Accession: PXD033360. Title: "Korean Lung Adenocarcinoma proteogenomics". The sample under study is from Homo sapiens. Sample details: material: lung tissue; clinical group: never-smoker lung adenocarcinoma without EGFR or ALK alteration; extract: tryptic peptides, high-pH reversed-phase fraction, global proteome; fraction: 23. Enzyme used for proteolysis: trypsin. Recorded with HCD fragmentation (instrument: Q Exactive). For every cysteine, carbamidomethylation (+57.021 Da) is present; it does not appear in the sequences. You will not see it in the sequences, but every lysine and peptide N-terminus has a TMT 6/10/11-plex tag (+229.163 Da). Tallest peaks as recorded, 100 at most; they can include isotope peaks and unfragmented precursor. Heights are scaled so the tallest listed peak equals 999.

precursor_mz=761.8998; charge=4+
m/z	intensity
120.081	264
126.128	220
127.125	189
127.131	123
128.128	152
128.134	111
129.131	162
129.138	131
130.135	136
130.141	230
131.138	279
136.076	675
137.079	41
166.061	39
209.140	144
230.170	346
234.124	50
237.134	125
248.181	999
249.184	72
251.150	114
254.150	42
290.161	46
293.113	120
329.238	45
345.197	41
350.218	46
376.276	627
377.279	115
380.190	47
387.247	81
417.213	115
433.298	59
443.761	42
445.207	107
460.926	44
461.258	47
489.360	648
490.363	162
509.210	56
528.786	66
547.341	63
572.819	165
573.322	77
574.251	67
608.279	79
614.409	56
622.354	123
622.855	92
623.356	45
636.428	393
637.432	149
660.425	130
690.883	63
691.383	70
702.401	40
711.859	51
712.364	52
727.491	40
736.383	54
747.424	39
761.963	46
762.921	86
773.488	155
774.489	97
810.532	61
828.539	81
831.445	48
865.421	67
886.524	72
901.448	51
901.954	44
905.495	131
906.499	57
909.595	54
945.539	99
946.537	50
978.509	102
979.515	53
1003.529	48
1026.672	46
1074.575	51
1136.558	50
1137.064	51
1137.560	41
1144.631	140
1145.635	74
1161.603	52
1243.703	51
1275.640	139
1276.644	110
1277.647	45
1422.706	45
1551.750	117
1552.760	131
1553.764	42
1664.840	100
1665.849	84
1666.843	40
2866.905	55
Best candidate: QGLYELSASN(-17.03)FELHVAQGDHFIK, 35% or Q(-17.03)GLYELSASNFELHVAQGDHFIK, 25% or none of these, 40%
Measured neutral mass: 3043.570 Da
Fragment ions for the first candidate: [(120.081, "imm F"), (126.128, "reporter"), (127.125, "reporter"), (127.131, "reporter"), (128.128, "reporter"), (128.134, "reporter"), (129.131, "reporter"), (129.138, "reporter"), (130.135, "reporter"), (130.141, "reporter"), (131.138, "reporter"), (136.076, "imm Y"), (137.079, "imm Y M+1"), (209.140, "internal HV-CO"), (230.170, "tag ion"), (237.134, "internal HV"), (251.150, "internal LH"), (293.113, "internal YE"), (350.218, "internal LHV"), (376.276, "y1"), (377.279, "y1 M+1"), (380.190, "internal ELH"), (387.247, "y4++"), (460.926, "y10+++"), (461.258, "y10+++ M+1"), (489.360, "y2"), (490.363, "y2 M+1"), (528.786, "y7-NH3++"), (572.819, "y8++"), (573.322, "y8++ M+1"), (622.354, "y9++"), (622.855, "y9++ M+1"), (623.356, "y9++ M+2"), (636.428, "y3"), (637.432, "y3 M+1"), (690.883, "y10++"), (691.383, "y10++ M+1"), (747.424, "y11++"), (773.488, "y4"), (774.489, "y4 M+1"), (901.448, "b14++"), (901.954, "b14++ M+1"), (945.539, "y6"), (946.537, "y6 M+1"), (1003.529, "b7-NH3"), (1074.575, "b8-NH3"), (1136.558, "b19++"), (1137.064, "b19++ M+1"), (1137.560, "b19++ M+2"), (1144.631, "y8"), (1145.635, "y8 M+1"), (1161.603, "b9-NH3"), (1243.703, "y9"), (1275.640, "b10"), (1276.644, "b10 M+1"), (1277.647, "b10 M+2"), (1422.706, "b11"), (1551.750, "b12"), (1552.760, "b12 M+1"), (1553.764, "b12 M+2"), (1664.840, "b13"), (1665.849, "b13 M+1"), (1666.843, "b13 M+2")]